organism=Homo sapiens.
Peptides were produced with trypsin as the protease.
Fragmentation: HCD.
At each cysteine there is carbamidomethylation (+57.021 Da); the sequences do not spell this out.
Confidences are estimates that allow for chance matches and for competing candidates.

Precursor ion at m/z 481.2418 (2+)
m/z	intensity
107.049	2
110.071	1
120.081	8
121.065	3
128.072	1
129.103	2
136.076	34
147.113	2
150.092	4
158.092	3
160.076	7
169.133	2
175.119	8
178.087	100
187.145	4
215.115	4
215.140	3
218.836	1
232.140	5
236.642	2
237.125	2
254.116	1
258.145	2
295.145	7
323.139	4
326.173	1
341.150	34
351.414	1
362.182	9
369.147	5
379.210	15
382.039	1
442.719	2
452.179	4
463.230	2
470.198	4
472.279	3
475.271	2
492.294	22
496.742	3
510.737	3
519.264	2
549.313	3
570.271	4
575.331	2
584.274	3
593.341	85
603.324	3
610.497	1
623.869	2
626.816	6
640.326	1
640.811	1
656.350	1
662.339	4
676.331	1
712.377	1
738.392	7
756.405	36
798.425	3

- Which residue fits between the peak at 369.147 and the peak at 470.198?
  Between the peaks lies a gap of 101.051, matching threonine (T), for which the residue mass is 101.048.

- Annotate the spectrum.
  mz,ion
175.12,y1 +R
232.14,y2 +G
379.21,y3 +F
492.29,y4 +L
593.34,y5 +T
756.41,y6 +Y
369.15,b2 +[+42.0106]-YY
470.20,b3 +T
158.09,y1-NH3
215.12,y2-NH3
362.18,y3-NH3
475.27,y4-NH3
575.33,y5-H2O
738.39,y6-H2O
452.18,b3-H2O
178.09,a1
341.15,a2
187.15,internal TL-CO
215.14,internal TL
120.08,F immonium
136.08,Y immonium

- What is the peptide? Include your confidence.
  [+42.0106]-YYTLFGR, near certain, 99%

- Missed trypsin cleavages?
  None.

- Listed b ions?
  b2 and b3.